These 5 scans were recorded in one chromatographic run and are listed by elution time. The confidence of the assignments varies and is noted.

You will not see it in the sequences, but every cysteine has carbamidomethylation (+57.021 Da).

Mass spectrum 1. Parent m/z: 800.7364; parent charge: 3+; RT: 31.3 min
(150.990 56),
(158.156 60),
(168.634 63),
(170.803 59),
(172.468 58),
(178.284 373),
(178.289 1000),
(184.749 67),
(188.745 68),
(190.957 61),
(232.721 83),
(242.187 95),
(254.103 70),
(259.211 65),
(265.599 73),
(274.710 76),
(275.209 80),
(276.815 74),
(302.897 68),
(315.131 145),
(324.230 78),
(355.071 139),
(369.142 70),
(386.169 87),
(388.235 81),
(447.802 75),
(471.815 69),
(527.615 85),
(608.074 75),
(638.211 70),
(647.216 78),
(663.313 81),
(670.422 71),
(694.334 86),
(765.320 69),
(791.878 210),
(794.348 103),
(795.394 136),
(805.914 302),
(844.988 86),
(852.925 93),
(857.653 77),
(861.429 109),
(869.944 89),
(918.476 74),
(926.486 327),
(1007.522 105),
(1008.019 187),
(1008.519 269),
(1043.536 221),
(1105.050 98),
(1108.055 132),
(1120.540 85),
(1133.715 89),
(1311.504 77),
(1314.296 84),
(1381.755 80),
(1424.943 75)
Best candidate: ANEAYLQGQLGNPKGEDQPN[+0.9840]KK (confidence 0.55) or ANEAYLQGQLGNPKGEDQ[+0.9840]PNKK (confidence 0.20) or ANEAYLQGQLGN[+0.9840]PKGEDQPNKK (confidence 0.05) or ANEAYLQGQ[+0.9840]LGNPKGEDQPNKK (confidence 0.05) or other (confidence 0.15)
Peak assignments for the first candidate:
(150.990 56) [?],
(158.156 60) [?],
(168.634 63) [?],
(170.803 59) [?],
(172.468 58) [?],
(178.284 373) [?],
(178.289 1000) [?],
(184.749 67) [?],
(188.745 68) [?],
(190.957 61) [?],
(232.721 83) [?],
(242.187 95) [?],
(254.103 70) [?],
(259.211 65) [?],
(265.599 73) [?],
(274.710 76) [?],
(275.209 80) [y_2],
(276.815 74) [?],
(302.897 68) [?],
(315.131 145) [b_3],
(324.230 78) [?],
(355.071 139) [?],
(369.142 70) [b_4-17],
(386.169 87) [b_4],
(388.235 81) [?],
(447.802 75) [?],
(471.815 69) [?],
(527.615 85) [?],
(608.074 75) [?],
(638.211 70) [?],
(647.216 78) [?],
(663.313 81) [?],
(670.422 71) [?],
(694.334 86) [?],
(765.320 69) [?],
(791.878 210) [?],
(794.348 103) [?],
(795.394 136) [?],
(805.914 302) [y_15^2+],
(844.988 86) [?],
(852.925 93) [?],
(857.653 77) [?],
(861.429 109) [y_16-17^2+],
(869.944 89) [y_16^2+],
(918.476 74) [?],
(926.486 327) [y_17^2+],
(1007.522 105) [?],
(1008.019 187) [y_18^2+],
(1008.519 269) [y_18^2+ 13C],
(1043.536 221) [y_19^2+],
(1105.050 98) [?],
(1108.055 132) [y_20^2+],
(1120.540 85) [?],
(1133.715 89) [?],
(1311.504 77) [?],
(1314.296 84) [?],
(1381.755 80) [?],
(1424.943 75) [?]

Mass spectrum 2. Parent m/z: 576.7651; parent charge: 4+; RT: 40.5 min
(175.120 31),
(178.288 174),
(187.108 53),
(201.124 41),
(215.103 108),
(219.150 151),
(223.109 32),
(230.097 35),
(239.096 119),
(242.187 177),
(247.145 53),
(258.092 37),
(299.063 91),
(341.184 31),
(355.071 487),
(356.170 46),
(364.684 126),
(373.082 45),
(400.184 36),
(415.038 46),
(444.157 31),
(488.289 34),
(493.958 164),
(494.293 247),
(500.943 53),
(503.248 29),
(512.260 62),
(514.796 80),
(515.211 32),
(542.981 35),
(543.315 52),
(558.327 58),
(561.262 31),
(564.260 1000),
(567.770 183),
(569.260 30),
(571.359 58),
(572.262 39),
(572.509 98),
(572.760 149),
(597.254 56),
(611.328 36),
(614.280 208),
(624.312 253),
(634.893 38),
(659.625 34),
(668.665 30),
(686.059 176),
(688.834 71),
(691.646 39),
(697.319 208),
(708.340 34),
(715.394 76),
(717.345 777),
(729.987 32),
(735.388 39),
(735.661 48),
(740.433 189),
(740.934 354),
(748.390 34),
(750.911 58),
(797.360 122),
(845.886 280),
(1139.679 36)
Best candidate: no confident match

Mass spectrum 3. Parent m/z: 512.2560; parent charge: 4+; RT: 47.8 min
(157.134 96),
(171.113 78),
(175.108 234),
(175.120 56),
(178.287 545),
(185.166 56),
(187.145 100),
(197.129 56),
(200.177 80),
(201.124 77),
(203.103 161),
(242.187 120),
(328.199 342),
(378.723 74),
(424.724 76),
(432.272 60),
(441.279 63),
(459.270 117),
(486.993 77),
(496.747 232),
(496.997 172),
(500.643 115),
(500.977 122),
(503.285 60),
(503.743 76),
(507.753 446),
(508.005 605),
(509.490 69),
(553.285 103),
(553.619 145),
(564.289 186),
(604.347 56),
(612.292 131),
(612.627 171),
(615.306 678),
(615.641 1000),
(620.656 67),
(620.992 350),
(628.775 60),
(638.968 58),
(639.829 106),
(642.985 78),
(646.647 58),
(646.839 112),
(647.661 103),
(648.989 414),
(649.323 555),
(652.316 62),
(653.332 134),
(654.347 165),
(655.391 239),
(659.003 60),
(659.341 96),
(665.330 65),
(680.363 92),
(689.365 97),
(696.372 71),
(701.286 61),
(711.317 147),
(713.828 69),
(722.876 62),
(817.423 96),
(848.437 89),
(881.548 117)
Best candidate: unassigned

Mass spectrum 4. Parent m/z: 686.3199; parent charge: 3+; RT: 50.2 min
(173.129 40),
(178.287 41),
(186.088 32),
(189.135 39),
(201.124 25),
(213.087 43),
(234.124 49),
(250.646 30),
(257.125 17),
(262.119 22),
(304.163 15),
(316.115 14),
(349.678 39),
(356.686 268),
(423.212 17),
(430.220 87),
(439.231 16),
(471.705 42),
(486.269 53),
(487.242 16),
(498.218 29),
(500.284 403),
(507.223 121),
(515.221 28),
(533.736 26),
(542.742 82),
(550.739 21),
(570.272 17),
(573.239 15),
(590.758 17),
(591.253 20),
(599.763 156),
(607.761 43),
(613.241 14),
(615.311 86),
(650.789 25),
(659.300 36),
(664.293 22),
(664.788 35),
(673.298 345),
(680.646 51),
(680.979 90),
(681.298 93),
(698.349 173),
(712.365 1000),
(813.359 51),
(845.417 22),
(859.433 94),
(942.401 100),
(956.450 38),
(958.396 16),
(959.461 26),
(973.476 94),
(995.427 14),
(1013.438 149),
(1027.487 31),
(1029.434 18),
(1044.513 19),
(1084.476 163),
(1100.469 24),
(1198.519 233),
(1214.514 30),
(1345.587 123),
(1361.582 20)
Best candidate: TVTHMQDEAANFPDPVDR[+14.0157] (confidence 0.60) or TVTHMQDEAANFPDPVD[+14.0157]R (confidence 0.30)
Peak assignments for the first candidate:
(173.129 40) [a_2],
(178.287 41) [?],
(186.088 32) [internal AN],
(189.135 39) [y_1],
(201.124 25) [b_2],
(213.087 43) [internal PD],
(234.124 49) [internal NF-28],
(250.646 30) [y_4^2+],
(257.125 17) [internal AAN],
(262.119 22) [internal NF],
(304.163 15) [y_2],
(316.115 14) [internal DEA],
(349.678 39) [?],
(356.686 268) [y_6^2+],
(423.212 17) [?],
(430.220 87) [y_7^2+],
(439.231 16) [b_4],
(471.705 42) [b_8^2+],
(486.269 53) [?],
(487.242 16) [y_8^2+],
(498.218 29) [b_9-18^2+],
(500.284 403) [y_4],
(507.223 121) [b_9^2+],
(515.221 28) [?],
(533.736 26) [b_10-18^2+],
(542.742 82) [b_10^2+],
(550.739 21) [?],
(570.272 17) [b_5],
(573.239 15) [?],
(590.758 17) [b_11-18^2+],
(591.253 20) [b_11-17^2+],
(599.763 156) [b_11^2+],
(607.761 43) [?],
(613.241 14) [?],
(615.311 86) [y_5],
(650.789 25) [?],
(659.300 36) [?],
(664.293 22) [b_12-18^2+],
(664.788 35) [b_12-17^2+],
(673.298 345) [b_12^2+],
(680.646 51) [p-17^3+],
(680.979 90) [p-17^3+ 13C],
(681.298 93) [b_6-17],
(698.349 173) [?],
(712.365 1000) [y_6],
(813.359 51) [b_7],
(845.417 22) [?],
(859.433 94) [y_7],
(942.401 100) [b_8],
(956.450 38) [y_8-17],
(958.396 16) [?],
(959.461 26) [?],
(973.476 94) [y_8],
(995.427 14) [b_9-18],
(1013.438 149) [b_9],
(1027.487 31) [y_9-17],
(1029.434 18) [?],
(1044.513 19) [y_9],
(1084.476 163) [b_10],
(1100.469 24) [?],
(1198.519 233) [b_11],
(1214.514 30) [?],
(1345.587 123) [b_12],
(1361.582 20) [?]

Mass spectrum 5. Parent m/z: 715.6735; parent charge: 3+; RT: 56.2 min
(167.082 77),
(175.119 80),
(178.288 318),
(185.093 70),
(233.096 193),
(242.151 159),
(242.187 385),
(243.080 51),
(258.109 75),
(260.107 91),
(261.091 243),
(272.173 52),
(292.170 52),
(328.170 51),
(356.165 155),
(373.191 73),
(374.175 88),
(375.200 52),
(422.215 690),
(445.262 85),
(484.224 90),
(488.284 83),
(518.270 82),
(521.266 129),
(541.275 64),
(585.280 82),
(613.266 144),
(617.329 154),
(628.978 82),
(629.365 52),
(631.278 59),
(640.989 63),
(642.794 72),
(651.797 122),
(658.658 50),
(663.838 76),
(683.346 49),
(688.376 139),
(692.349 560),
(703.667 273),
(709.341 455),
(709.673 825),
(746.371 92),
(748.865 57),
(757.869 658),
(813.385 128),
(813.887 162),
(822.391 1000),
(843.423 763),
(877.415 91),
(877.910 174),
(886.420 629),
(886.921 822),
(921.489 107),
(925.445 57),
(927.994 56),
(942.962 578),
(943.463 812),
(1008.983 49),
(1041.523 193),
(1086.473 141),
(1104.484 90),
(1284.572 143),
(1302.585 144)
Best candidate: Q[+0.9840]MLQEMGREPTPEELAER (confidence 0.98)
Elemental formula: C88H145N25O33S2
Peak assignments:
(167.082 77) [?],
(175.119 80) [y_1],
(178.288 318) [?],
(185.093 70) [?],
(233.096 193) [a_2],
(242.151 159) [internal LQ],
(242.187 385) [?],
(243.080 51) [b_2-18],
(258.109 75) [internal QE],
(260.107 91) [?],
(261.091 243) [b_2],
(272.173 52) [?],
(292.170 52) [?],
(328.170 51) [?],
(356.165 155) [b_3-18],
(373.191 73) [internal MLQ],
(374.175 88) [b_3],
(375.200 52) [y_3],
(422.215 690) [y_7^2+],
(445.262 85) [?],
(484.224 90) [b_4-18],
(488.284 83) [y_4],
(518.270 82) [?],
(521.266 129) [y_9^2+],
(541.275 64) [?],
(585.280 82) [?],
(613.266 144) [b_5-18],
(617.329 154) [y_5],
(628.978 82) [y_16^3+],
(629.365 52) [?],
(631.278 59) [b_5],
(640.989 63) [?],
(642.794 72) [b_11-18^2+],
(651.797 122) [b_11^2+],
(658.658 50) [?],
(663.838 76) [y_11^2+],
(683.346 49) [y_12-18^2+],
(688.376 139) [?],
(692.349 560) [y_12^2+],
(703.667 273) [?],
(709.341 455) [?],
(709.673 825) [p-18^3+],
(746.371 92) [y_6],
(748.865 57) [y_13-18^2+],
(757.869 658) [y_13^2+],
(813.385 128) [y_14-18^2+],
(813.887 162) [y_14-18^2+ 13C],
(822.391 1000) [y_14^2+],
(843.423 763) [y_7],
(877.415 91) [y_15-18^2+],
(877.910 174) [y_15-17^2+],
(886.420 629) [y_15^2+],
(886.921 822) [y_15^2+ 13C],
(921.489 107) [?],
(925.445 57) [?],
(927.994 56) [?],
(942.962 578) [y_16^2+],
(943.463 812) [y_16^2+ 13C],
(1008.983 49) [?],
(1041.523 193) [y_9],
(1086.473 141) [b_9-18],
(1104.484 90) [b_9],
(1284.572 143) [b_11-18],
(1302.585 144) [b_11]

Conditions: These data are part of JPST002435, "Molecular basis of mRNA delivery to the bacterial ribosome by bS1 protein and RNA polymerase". Taxon: Escherichia coli. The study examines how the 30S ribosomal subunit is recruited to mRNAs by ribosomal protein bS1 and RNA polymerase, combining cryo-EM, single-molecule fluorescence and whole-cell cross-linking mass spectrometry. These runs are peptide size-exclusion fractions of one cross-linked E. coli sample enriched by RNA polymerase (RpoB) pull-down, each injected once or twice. Sample conditions: fraction: peptide SEC fraction 9. The proteins had been digested by trypsin. The peptide ions were fragmented by HCD; the mass spectrometer was Orbitrap Fusion Lumos.